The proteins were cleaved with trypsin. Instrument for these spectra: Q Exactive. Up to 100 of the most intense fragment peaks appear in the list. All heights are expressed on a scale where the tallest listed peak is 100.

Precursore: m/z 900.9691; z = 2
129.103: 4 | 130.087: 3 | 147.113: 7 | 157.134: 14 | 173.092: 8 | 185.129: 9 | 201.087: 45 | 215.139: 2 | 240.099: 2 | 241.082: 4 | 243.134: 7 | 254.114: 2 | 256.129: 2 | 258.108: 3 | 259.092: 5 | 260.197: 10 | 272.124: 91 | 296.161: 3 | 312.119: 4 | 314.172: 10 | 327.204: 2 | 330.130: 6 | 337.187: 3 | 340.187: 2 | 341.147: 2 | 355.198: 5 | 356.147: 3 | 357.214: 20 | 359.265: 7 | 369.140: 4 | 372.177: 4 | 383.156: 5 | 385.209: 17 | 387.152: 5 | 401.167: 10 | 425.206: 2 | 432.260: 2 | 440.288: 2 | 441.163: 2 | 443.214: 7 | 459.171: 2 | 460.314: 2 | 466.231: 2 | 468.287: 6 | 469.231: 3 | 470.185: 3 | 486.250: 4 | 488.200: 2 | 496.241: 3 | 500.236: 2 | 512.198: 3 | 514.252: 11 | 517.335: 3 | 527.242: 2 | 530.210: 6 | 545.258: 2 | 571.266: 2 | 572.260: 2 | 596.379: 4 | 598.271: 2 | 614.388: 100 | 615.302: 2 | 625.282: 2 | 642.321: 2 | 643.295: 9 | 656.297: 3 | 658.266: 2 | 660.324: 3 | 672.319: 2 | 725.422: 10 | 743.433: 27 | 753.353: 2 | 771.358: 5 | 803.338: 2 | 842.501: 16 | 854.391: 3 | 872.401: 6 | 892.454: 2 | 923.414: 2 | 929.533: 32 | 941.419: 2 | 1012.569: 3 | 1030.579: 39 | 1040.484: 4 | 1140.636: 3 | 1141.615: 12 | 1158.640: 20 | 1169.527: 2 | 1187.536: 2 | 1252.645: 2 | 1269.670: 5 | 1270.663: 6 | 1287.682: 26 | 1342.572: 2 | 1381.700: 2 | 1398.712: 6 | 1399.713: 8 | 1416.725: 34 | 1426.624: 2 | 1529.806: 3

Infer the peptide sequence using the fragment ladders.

The precursor has m/z 900.9691 and charge 2+, which gives a neutral mass of 1799.924 Da.

From the C-terminus, the y series, with water plus one proton (19.018) as its origin:
y1 147.113: +128.095 = K
y2 260.197: +113.084 = L/I
y3 359.265: +99.068 = V
y4 460.314: +101.049 = T
y5 517.335: +57.021 = G
y6 614.388: +97.053 = P
y7 743.433: +129.045 = E
y8 842.501: +99.068 = V
y9 929.533: +87.032 = S
y10 1030.579: +101.046 = T
y11 1158.640: +128.061 = Q
y12 1287.682: +129.042 = E
y13 1416.725: +129.043 = E
y14 1529.806: +113.081 = L/I
What is left from the last y ion to MH+: 271.12 = a gap consistent with D + R

b ions, from the N-terminus, starting at a proton (1.007):
b2 201.087: +200.080 = a gap consistent with A + E
b3 272.124: +71.037 = A
b4 385.209: +113.085 = L/I
b5 514.252: +129.043 = E
b6 643.295: +129.043 = E
b7 771.358: +128.063 = Q
b8 872.401: +101.043 = T
b? 1187.536: +315.135 = a gap consistent with E + W

From these steps alone: <gap 200.080>ALEEQTSVEPGTVLK. Each L may be isoleucine.

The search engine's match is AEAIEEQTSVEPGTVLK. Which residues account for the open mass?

Gap 200.080 -> AE (200.080)
Its calculated mass is 1799.915 Da, and the precursor gives 1799.924.

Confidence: firm
Labelled peaks:
* 129.103 = y(1)-H2O
* 130.087 = y(1)-NH3
* 147.113 = y(1)
* 157.134 = int AI-CO
* 173.092 = a(2)
* 185.129 = int AI
* 201.087 = b(2)
* 215.139 = int IE-CO
* 240.099 = int EQ-H2O
* 241.082 = int EE-H2O
* 243.134 = int IE
* 254.114 = b(3)-H2O
* 256.129 = int PGT
* 258.108 = int EQ
* 259.092 = int EE
* 260.197 = y(2)
* 272.124 = b(3)
* 296.161 = int EAI-H2O
* 314.172 = int EAI
* 355.198 = int PGTV
* 357.214 = a(4)
* 359.265 = y(3)
* 369.140 = int EEQ-H2O
* 372.177 = int IEE
* 385.209 = b(4)
* 387.152 = int EEQ
* 443.214 = int EAIE
* 460.314 = y(4)
* 468.287 = int PGTVL
* 486.250 = a(5)
* 488.200 = int EEQT
* 496.241 = b(5)-H2O
* 500.236 = int IEEQ
* 514.252 = b(5)
* 517.335 = y(5)
* 596.379 = y(6)-H2O
* 614.388 = y(6)
* 615.302 = a(6)
* 625.282 = b(6)-H2O
* 643.295 = b(6)
* 725.422 = y(7)-H2O
* 743.433 = y(7)
* 771.358 = b(7)
* 842.501 = y(8)
* 854.391 = b(8)-H2O
* 872.401 = b(8)
* 892.454 = p-NH3++
* 929.533 = y(9)
* 941.419 = b(9)-H2O
* 1012.569 = y(10)-H2O
* 1030.579 = y(10)
* 1040.484 = b(10)-H2O
* 1140.636 = y(11)-H2O
* 1141.615 = y(11)-NH3
* 1158.640 = y(11)
* 1169.527 = b(11)-H2O
* 1187.536 = b(11)
* 1269.670 = y(12)-H2O
* 1270.663 = y(12)-NH3
* 1287.682 = y(12)
* 1398.712 = y(13)-H2O
* 1399.713 = y(13)-H2O isotope
* 1416.725 = y(13)
* 1529.806 = y(14)